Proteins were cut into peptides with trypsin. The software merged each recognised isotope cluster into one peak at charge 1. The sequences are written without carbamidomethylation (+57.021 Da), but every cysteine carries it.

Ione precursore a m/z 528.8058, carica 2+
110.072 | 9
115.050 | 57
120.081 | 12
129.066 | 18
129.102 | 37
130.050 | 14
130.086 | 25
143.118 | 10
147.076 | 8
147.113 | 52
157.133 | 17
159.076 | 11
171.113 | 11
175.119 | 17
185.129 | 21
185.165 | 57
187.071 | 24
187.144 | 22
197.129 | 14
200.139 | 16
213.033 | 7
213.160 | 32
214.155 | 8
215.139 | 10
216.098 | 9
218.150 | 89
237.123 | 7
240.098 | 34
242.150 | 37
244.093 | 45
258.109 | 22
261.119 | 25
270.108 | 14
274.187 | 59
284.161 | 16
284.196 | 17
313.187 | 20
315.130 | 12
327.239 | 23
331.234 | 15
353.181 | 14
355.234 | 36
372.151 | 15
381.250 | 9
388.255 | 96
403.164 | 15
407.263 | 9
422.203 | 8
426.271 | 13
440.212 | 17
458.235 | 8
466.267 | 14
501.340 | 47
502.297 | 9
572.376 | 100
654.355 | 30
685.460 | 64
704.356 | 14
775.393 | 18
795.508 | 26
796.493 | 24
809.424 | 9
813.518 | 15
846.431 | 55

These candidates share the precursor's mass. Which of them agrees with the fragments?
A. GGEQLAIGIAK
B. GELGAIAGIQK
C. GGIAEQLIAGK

A
Match counts for b and y ions: 12 for A, 3 for B and 4 for C.

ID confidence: very high, 99%
Marked peaks:
b2+: 115.050
y1-H2O+: 129.102
y1-NH3+: 130.086
IG-CO internal: 143.118
y1+: 147.113
LA-CO internal: 157.133
GE-CO internal: 159.076
IG internal: 171.113
LA internal: 185.129
GE internal: 187.071
y2-H2O+: 200.139
QL-CO internal: 214.155
a3+: 216.098
y2+: 218.150
EQ-H2O internal: 240.098
QL internal: 242.150
b3+: 244.093
EQ internal: 258.109
IGI internal: 284.196
QLA internal: 313.187
GEQ internal: 315.130
y3+: 331.234
LAIG internal: 355.234
b4+: 372.151
y4+: 388.255
y8++: 407.263
QLAI internal: 426.271
y5+: 501.340
y6+: 572.376
y7+: 685.460
y8-NH3+: 796.493
y8+: 813.518